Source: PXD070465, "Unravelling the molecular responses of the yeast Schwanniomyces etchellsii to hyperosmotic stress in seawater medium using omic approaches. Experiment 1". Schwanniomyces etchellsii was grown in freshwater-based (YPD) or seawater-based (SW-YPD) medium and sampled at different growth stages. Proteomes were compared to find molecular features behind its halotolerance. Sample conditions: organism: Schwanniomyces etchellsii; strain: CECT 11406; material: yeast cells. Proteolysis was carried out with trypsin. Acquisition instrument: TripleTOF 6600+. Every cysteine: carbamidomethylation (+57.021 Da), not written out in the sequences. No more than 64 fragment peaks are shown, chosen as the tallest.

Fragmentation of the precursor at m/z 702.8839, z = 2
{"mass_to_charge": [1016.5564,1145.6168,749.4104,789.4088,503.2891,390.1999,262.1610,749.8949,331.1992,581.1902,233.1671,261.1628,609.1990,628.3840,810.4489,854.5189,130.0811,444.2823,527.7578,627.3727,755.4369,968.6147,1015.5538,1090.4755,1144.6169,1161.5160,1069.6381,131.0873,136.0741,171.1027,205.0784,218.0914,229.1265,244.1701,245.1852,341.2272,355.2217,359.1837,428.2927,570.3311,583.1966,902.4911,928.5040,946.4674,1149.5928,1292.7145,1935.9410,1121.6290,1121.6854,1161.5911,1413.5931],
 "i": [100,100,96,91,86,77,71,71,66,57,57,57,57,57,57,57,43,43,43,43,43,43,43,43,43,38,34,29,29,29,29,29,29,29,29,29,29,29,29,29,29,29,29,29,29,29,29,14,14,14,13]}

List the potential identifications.
IFEILSEELSPK - secure, 99%

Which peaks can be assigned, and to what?
233.1671 [a2], 244.1701 [y2], 261.1628 [b2], 331.1992 [y3], 390.1999 [b3], 444.2823 [y4], 503.2891 [b4], 789.4088 [y7], 902.4911 [y8], 1015.5538 [y9], 1144.6169 [y10], 1161.5911 [b10]

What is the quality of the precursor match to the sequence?
With a calculated m/z of 702.8847, the error comes to -1.1 ppm.

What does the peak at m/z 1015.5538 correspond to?
m/z 1015.5538 = y9; the last 9 residues (ILSEELSPK), charge 1+.

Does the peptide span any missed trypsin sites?
There are none.

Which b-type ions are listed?
b2, b3, b4 and b10.